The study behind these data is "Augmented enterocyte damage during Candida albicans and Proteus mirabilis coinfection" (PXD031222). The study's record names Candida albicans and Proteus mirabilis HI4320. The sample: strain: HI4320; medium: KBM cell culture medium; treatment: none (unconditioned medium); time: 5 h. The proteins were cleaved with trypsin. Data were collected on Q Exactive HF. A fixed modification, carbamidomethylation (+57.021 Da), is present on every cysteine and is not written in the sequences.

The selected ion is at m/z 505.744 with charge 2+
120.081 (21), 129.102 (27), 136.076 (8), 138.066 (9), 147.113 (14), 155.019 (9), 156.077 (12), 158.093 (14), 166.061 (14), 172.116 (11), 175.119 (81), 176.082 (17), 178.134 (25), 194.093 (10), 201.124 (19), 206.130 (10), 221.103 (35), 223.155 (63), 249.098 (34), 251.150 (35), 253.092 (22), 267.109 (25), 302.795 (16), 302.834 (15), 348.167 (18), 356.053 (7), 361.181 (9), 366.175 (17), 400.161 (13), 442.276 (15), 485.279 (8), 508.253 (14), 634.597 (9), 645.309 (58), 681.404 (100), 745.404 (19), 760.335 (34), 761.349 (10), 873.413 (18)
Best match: HLDHFADR
Reliability: near certain
Modified residues: none
Calculated mass: 1009.4730 Da
Intensity explained: 47%
Backbone bonds with an ion: 6 of 7
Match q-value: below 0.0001
From protein: Ribosomal RNA small subunit methyltransferase C (rsmC, B4EWW4)
Protein's organism: Proteus mirabilis
Explained peaks: imm(F) 120.081, y_1-NH3 158.093, y_1 175.119, a_2 223.155, b_2 251.150, internal DH 253.092, b_3-H2O 348.167, y_3 361.181, b_3 366.175, internal DHF 400.161, y_4 508.253, y_5 645.309, y_6 760.335, y_7 873.413